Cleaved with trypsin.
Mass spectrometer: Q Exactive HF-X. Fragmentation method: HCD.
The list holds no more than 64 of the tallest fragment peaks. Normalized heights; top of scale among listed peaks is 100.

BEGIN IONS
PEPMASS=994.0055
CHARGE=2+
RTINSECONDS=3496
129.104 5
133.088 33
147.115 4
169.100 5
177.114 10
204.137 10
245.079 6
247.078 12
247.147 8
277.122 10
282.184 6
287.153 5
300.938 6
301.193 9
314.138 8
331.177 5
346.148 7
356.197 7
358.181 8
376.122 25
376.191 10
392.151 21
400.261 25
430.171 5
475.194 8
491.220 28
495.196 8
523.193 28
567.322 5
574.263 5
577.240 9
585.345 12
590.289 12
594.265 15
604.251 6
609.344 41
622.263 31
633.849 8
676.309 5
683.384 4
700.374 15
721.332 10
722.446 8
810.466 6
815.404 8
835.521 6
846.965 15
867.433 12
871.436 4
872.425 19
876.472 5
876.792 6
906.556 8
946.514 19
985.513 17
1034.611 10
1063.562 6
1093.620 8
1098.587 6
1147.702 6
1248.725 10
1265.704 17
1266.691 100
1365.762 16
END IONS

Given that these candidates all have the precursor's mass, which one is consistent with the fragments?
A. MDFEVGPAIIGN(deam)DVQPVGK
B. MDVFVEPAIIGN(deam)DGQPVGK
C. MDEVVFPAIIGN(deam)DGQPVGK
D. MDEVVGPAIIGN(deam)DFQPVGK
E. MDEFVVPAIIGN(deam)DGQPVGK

Answer: E, MDEFVVPAIIGN(deam)DGQPVGK. Ion matches (b and y): 8 for A, 14 for B, 16 for C, 7 for D and 18 for E.

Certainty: confident, 99%
Ion assignments:
129.10  y1-H2O
147.12  y1
169.10  int. PA
204.14  y2
245.08  int. DE
247.08  b2
247.15  int. FV
277.12  int. EF
282.18  int. PAI
358.18  int. EFV-H2O
376.12  b3
376.19  int. EFV
392.15  int. DEF
400.26  y4
491.22  int. DEFV
495.20  a4
523.19  b4
567.32  int. PAIIGN(deam)
585.35  y6
594.27  a5
604.25  b5-H2O
622.26  b5
633.85  y13++
683.38  y14++
700.37  y7
721.33  b6
815.40  y8
872.43  y9
985.51  y10
1098.59  y11
1266.69  y13
1365.76  y14